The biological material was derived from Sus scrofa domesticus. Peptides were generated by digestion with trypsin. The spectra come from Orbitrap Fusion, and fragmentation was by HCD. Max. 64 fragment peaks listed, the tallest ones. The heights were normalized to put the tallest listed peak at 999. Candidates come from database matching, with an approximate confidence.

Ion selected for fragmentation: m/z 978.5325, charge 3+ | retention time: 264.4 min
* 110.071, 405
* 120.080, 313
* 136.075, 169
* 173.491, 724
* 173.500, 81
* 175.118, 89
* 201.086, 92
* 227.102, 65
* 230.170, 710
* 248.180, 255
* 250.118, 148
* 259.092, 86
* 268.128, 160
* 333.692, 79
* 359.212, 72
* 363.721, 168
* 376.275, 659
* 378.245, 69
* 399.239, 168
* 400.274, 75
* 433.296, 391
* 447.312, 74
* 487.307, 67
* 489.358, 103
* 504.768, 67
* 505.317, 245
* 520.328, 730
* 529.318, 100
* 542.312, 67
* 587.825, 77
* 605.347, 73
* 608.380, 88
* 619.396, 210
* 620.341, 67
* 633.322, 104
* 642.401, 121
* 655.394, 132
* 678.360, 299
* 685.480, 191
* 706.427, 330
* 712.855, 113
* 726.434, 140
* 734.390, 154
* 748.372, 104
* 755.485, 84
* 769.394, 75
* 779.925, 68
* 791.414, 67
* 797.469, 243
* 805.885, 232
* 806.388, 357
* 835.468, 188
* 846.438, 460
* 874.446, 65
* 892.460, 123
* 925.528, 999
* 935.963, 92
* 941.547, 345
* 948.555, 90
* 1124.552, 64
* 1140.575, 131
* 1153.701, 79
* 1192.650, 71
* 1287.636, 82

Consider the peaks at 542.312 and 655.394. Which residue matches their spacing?
Delta = 113.082; match: leucine or isoleucine (L/I) (residue mass 113.084).

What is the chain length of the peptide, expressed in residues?
Number of residues: 24.

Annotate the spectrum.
[(376.275, "y1 +K(tmt)"), (433.296, "y2 +G"), (520.328, "y3 +S"), (619.396, "y4 +V"), (706.427, "y5 +S"), (835.468, "y6 +E"), (948.555, "y7 +L"), (542.312, "b3 +(tmt)-SPQ"), (655.394, "b4 +L"), (726.434, "b5 +A"), (797.469, "b6 +A"), (925.528, "b7 +Q"), (1192.650, "b10-H2O"), (633.322, "internal PSTYLA"), (136.075, "imm Y"), (230.170, "whole tag")]

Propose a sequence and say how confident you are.
(tmt)-SPQLAAQPSTYLAVAEELESVSGK(tmt)
How sure: 0.99
Competing matches: none

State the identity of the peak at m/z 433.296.
m/z 433.296 is assigned as y2, that is, the last 2 residues (GK), charge 1+.

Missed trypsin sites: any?
No site was missed.

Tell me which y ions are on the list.
y1, y2, y3, y4, y5, y6 and y7.